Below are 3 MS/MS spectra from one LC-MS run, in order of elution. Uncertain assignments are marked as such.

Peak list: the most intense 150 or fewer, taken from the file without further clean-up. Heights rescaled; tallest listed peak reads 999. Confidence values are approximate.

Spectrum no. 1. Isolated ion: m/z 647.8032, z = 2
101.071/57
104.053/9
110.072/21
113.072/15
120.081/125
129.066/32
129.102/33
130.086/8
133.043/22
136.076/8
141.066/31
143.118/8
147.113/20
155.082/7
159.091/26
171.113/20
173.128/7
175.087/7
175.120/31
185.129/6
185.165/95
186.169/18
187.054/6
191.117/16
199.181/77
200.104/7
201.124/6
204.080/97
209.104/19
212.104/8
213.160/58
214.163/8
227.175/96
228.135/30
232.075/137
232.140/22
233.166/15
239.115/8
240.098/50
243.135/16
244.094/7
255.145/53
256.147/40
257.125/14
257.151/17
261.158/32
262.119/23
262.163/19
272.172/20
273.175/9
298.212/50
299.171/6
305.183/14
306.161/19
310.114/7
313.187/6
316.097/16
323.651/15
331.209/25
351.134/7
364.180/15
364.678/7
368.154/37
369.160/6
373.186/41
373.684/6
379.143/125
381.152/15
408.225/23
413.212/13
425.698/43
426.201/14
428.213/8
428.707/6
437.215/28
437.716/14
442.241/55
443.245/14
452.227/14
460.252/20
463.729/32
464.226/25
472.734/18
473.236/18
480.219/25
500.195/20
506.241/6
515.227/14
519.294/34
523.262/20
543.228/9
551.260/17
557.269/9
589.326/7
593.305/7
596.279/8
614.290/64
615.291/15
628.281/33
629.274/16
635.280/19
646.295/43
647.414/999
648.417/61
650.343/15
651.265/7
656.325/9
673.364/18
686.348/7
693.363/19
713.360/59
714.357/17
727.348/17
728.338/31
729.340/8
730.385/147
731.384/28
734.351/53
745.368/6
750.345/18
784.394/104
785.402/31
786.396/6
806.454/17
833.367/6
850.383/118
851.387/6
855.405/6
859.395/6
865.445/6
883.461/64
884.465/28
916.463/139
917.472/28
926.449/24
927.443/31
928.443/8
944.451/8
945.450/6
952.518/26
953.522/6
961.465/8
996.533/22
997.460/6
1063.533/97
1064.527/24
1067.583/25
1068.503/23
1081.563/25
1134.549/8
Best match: C(+57.02)AFWGNVEVGR
Chance of being right: 99%
Monoisotopic mass: 1293.5924 Da
Mass error: -0.5 ppm
Explained intensity: 25%
Order not fixed by the main ion series: C1-A2, N6-V7
Fragment matches: F immonium (120.08); a1 (133.04); W immonium (159.09); y1 (175.12); a2 (204.08); b2 (232.08); y2 (232.14); y3 (331.21); b3 (379.14); y4-H2O (442.24); y4-H2O isotope (443.25); y4 (460.25); y9-H2O^2+ (523.26); y6 (673.36); y7-NH3 (713.36); y7-NH3 isotope (714.36); y7 (730.39); y7 isotope (731.38); y8 (916.46); y8 isotope (917.47); y9 (1063.53); y9 isotope (1064.53)

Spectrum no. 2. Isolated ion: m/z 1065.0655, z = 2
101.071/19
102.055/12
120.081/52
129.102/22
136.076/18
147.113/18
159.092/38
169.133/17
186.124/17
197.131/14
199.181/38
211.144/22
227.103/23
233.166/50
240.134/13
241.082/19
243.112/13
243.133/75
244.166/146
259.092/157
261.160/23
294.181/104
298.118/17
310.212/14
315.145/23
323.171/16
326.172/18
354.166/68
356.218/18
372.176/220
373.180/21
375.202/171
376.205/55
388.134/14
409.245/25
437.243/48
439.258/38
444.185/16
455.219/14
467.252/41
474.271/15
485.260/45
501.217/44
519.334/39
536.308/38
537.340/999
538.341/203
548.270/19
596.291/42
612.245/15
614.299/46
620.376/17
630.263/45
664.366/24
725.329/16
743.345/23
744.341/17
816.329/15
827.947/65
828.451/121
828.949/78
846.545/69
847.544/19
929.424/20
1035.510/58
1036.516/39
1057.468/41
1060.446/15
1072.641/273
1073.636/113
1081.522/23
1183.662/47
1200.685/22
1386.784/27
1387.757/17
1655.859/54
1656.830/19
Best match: EELIEEWQPEPLVPPVPK
Chance of being right: 99%
Monoisotopic mass: 2128.1092 Da
Mass error: +3.4 ppm
Explained intensity: 68%
Order not fixed by the main ion series: P9-E10, P11-V13, P14-V16
Fragment matches: Q immonium (101.07); a1 (102.06); y1-H2O (129.10); y1 (147.11); W immonium (159.09); int PL (211.14); int PE (227.10); b2-H2O (241.08); int EL (243.13); y2 (244.17); b2 (259.09); int VPP (294.18); int PLV (310.21); int WQ (315.15); b3-H2O (354.17); int ELI (356.22); b3 (372.18); b3 isotope (373.18); int EPLV (439.26); int EWQ (444.19); b4-H2O (467.25); b4 (485.26); int PEPLV (536.31); y5 (537.34); y5 isotope (538.34); b5-H2O (596.29); b5 (614.30); b6-H2O (725.33); b6 (743.35); y8 (846.55); y8 isotope (847.54); b7 (929.42); y10 (1072.64); y10 isotope (1073.64); y11-NH3 (1183.66); y12 (1386.78)

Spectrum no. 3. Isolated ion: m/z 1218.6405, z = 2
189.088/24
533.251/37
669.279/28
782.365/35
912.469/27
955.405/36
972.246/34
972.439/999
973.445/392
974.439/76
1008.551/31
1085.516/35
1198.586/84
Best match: ADTNLGNILLNVLIPPNMPC(+57.02)TR
Chance of being right: 60%
Fragment matches: y4 (533.25); b7-NH3 (669.28); b8-NH3 (782.37); b9 (912.47); y8-NH3 (955.41); y8 (972.44); y8 isotope (973.45); b10-NH3 (1008.55); y9 (1085.52); y10 (1198.59)

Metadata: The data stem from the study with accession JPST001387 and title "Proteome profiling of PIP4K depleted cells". This one is from Homo sapiens. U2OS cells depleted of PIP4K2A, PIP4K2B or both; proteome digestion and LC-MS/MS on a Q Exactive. The sample: strain: U2OS; material: cells. Protease for the digest: trypsin. Data were collected on Q Exactive.